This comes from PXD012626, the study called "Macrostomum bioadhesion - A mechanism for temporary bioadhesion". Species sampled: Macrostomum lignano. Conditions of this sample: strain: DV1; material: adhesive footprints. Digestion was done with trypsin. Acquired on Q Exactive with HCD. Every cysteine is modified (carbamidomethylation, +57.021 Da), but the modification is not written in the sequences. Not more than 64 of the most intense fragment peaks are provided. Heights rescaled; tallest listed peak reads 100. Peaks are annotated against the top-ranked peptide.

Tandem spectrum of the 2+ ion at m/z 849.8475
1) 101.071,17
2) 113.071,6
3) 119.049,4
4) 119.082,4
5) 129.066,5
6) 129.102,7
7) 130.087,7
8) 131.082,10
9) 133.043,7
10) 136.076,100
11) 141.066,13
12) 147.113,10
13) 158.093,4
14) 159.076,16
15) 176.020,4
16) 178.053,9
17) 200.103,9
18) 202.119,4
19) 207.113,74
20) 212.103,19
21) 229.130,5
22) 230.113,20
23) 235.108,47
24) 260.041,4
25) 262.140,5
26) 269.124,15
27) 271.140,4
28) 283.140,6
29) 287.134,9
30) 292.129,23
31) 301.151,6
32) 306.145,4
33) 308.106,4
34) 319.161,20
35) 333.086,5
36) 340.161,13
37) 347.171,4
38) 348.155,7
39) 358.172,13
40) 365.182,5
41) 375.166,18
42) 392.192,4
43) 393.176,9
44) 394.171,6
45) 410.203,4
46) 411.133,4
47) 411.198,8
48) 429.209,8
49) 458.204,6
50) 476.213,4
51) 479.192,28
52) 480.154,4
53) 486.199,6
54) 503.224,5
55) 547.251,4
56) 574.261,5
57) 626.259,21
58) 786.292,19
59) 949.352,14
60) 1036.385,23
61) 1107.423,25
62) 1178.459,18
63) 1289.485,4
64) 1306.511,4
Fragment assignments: [(147.113, "y1 +K"), (262.140, "y2 +D"), (319.161, "y3 +G"), (479.192, "y4 +C"), (626.259, "y5 +F"), (786.292, "y6 +C"), (949.352, "y7 +Y"), (1036.385, "y8 +S"), (1107.423, "y9 +A"), (1178.459, "y10 +A"), (1306.511, "y11 +Q"), (235.108, "b2 +YA"), (292.129, "b3 +G"), (393.176, "b4 +T"), (129.102, "y1-H2O"), (130.087, "y1-NH3"), (301.151, "y3-H2O"), (1289.485, "y11-NH3"), (375.166, "b4-H2O"), (503.224, "b5-H2O"), (574.261, "b6-H2O"), (207.113, "a2"), (365.182, "a4"), (129.066, "AG internal"), (131.082, "GT-CO internal"), (141.066, "GT-H2O internal"), (159.076, "GT internal"), (200.103, "QA internal"), (202.119, "TQ-CO internal"), (212.103, "TQ-H2O internal"), (230.113, "TQ internal"), (269.124, "GTQ-H2O internal"), (271.140, "QAA internal"), (287.134, "GTQ internal"), (308.106, "CF internal"), (333.086, "CGD internal"), (358.172, "AGTQ internal"), (411.133, "SYC internal"), (480.154, "FCGD internal"), (101.071, "imm Q"), (133.043, "imm C(cam)"), (136.076, "imm Y")]
What it could be:
1. YAGTQAASYCFCGDK [very high]
PTMs: only the fixed ones | Elemental formula: C72H103N19O25S2 | Calculated mass: 1697.6814 Da | Precursor error: -0.6 ppm | Share of listed intensity explained: 85% | Bond coverage: 13 of 14 | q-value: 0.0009